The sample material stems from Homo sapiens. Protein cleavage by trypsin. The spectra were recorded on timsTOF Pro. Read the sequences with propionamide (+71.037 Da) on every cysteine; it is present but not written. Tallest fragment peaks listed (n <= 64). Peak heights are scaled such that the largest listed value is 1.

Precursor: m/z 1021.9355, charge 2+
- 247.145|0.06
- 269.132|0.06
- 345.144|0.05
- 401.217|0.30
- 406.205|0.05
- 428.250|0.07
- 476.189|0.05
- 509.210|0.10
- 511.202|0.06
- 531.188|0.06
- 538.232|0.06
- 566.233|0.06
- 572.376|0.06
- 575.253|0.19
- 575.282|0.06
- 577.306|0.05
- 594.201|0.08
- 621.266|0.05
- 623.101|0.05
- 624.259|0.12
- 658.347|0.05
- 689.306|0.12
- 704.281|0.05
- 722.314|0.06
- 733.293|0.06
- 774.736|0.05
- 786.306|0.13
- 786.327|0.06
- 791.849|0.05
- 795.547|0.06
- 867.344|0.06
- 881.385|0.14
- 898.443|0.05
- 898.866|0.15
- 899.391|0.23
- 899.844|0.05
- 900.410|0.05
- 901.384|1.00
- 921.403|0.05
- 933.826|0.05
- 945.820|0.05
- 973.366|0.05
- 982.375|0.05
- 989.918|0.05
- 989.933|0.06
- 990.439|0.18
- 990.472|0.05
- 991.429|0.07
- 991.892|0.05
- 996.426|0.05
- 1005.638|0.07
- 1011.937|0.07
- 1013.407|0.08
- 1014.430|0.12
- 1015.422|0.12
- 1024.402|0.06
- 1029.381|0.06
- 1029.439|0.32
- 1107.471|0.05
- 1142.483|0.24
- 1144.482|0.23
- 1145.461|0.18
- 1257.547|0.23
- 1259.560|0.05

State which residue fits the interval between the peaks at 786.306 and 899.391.
The separation is 113.085, consistent with leucine or isoleucine (L/I) at residue mass 113.084.

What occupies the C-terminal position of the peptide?
That is arginine (R).

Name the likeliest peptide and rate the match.
FVM(ox)DGGYLDQPDNCPER
Conf.: firm

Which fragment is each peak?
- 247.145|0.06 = b2+
- 269.132|0.06 = ?
- 345.144|0.05 = ?
- 401.217|0.30 = y3+
- 406.205|0.05 = ?
- 428.250|0.07 = ?
- 476.189|0.05 = ?
- 509.210|0.10 = b4+
- 511.202|0.06 = ?
- 531.188|0.06 = ?
- 538.232|0.06 = a5+
- 566.233|0.06 = b5+
- 572.376|0.06 = ?
- 575.253|0.19 = y4+
- 575.282|0.06 = ?
- 577.306|0.05 = ?
- 594.201|0.08 = ?
- 621.266|0.05 = ?
- 623.101|0.05 = ?
- 624.259|0.12 = ?
- 658.347|0.05 = ?
- 689.306|0.12 = y5+
- 704.281|0.05 = ?
- 722.314|0.06 = b7-CH4SO+
- 733.293|0.06 = ?
- 774.736|0.05 = ?
- 786.306|0.13 = b7+
- 786.327|0.06 = y6-H2O+
- 791.849|0.05 = ?
- 795.547|0.06 = ?
- 867.344|0.06 = ?
- 881.385|0.14 = b8-H2O+
- 898.443|0.05 = ?
- 898.866|0.15 = y15++
- 899.391|0.23 = b8+
- 899.844|0.05 = ?
- 900.410|0.05 = ?
- 901.384|1.00 = y7+
- 921.403|0.05 = ?
- 933.826|0.05 = ?
- 945.820|0.05 = ?
- 973.366|0.05 = ?
- 982.375|0.05 = ?
- 989.918|0.05 = ?
- 989.933|0.06 = precursor-CH4SO++
- 990.439|0.18 = ?
- 990.472|0.05 = ?
- 991.429|0.07 = ?
- 991.892|0.05 = ?
- 996.426|0.05 = b9-H2O+
- 1005.638|0.07 = ?
- 1011.937|0.07 = ?
- 1013.407|0.08 = precursor-NH3++
- 1014.430|0.12 = b9+
- 1015.422|0.12 = ?
- 1024.402|0.06 = ?
- 1029.381|0.06 = ?
- 1029.439|0.32 = y8+
- 1107.471|0.05 = ?
- 1142.483|0.24 = b10+
- 1144.482|0.23 = y9+
- 1145.461|0.18 = ?
- 1257.547|0.23 = y10+
- 1259.560|0.05 = ?